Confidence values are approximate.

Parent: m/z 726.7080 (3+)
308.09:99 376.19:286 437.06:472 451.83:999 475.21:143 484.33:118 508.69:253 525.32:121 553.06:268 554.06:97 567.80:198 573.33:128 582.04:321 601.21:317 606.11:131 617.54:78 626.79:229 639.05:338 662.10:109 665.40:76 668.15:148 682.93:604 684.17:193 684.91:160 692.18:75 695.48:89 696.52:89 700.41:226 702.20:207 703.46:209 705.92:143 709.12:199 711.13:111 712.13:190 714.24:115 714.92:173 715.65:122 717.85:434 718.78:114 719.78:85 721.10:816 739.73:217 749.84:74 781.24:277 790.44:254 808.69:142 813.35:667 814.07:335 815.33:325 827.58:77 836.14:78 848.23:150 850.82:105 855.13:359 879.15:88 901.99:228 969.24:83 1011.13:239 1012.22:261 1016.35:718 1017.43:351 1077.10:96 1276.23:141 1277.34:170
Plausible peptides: {"[+229.1629]-K[+229.1629]ISDFLNSFDMSC[+57.0215]R": 0.99}
Formula: C89[13C]8H154N22[15N]2O28S2
Calculated mass: 2177.1015 Da
Intensity explained: 35%
Bonds covered: 8 of 13
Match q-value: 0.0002
Residues the ladder does not order: K1-I2, D4-F5, N7-S8, S12-R14
Fragment assignments:
553.06: y4
668.15: y5
815.33: y6
1016.35: y8
508.69: y8++
696.52: y11++
739.73: y12++
700.41: b2
525.32: b5++
582.04: b6++
813.35: b10++
879.15: b11++
451.83: y7++ or b4++
639.05: b7++ or y10++
554.06: y4 13C
1017.43: y8 13C

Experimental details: Species sampled: Mus musculus. Digest: trypsin. Fragmented by CID. The fragment scans are low resolution (about ±0.5 m/z).